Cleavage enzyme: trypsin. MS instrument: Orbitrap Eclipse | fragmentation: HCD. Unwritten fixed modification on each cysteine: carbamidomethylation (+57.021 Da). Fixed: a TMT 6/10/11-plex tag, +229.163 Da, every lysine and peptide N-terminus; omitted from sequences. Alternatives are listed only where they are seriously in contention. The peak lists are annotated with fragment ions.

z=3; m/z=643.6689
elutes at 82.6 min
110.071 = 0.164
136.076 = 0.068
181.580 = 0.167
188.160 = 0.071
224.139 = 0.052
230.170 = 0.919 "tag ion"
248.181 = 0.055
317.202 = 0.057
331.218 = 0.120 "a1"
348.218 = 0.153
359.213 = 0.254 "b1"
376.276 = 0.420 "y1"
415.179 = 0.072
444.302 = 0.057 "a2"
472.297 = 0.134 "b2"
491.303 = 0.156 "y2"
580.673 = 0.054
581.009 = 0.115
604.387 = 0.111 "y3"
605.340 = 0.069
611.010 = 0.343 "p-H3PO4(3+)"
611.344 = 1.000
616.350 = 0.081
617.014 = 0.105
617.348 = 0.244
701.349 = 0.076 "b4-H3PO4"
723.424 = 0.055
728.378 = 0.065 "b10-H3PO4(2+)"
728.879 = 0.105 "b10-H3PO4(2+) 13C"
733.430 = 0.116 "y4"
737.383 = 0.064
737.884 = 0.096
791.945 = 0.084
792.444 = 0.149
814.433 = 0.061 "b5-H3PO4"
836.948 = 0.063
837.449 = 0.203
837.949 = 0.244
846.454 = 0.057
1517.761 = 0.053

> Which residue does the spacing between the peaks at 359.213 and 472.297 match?
With a residue mass of 113.084, leucine or isoleucine (L/I) matches the gap of 113.084.

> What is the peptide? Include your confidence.
#1 EICS(+79.97)IQREIDK 99%

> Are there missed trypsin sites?
1 (after R7).

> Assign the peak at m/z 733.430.
At m/z 733.430: y4, corresponding to the last 4 residues (EIDK), charge 1+.

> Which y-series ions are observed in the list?
y1, y2, y3 and y4.